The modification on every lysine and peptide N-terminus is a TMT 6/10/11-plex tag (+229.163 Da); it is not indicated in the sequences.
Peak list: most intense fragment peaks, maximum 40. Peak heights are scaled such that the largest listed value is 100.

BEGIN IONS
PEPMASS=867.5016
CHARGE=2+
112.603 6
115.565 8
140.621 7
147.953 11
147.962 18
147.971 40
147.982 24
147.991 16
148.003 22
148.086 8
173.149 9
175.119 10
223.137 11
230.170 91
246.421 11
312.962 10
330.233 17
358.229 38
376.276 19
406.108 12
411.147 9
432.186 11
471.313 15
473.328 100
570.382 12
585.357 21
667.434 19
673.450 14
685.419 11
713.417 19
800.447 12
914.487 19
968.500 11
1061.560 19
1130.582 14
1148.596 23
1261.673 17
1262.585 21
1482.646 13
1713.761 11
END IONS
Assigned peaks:
376.276,y1 +K
473.328,y2 +P
673.450,y4 +SL
358.229,b1 +Q
471.313,b2 +L
585.357,b3 +N
713.417,b4 +Q
800.447,b5 +S
914.487,b6 +N
1061.560,b7 +F
1148.596,b8 +S
1261.673,b9 +L
1130.582,b8-H2O
330.233,a1
685.419,a4
230.170,whole tag
Proposed sequence: QLNQSNFSLPK (prob. 99%)
Chemical formula: C72[13C]8H130N18[15N]2O22
Theoretical neutral mass: 1732.9878 Da
Mass error: +0.5 ppm
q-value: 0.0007
Observed mass: 1732.989 Da

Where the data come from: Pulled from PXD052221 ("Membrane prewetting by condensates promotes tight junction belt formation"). Species of origin: Canis lupus familiaris. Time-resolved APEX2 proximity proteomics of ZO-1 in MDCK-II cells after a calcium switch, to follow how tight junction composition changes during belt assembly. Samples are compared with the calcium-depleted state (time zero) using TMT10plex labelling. APEX2 biotin-phenol labelling, SP3 digestion with trypsin, TMT10plex labelling, high-pH fractionation into 6 fractions, nanoLC on Orbitrap Fusion Lumos, data-dependent acquisition. Conditions of this sample: strain: MDCK-II. Proteins were digested with trypsin. These spectra were measured on Orbitrap Fusion Lumos.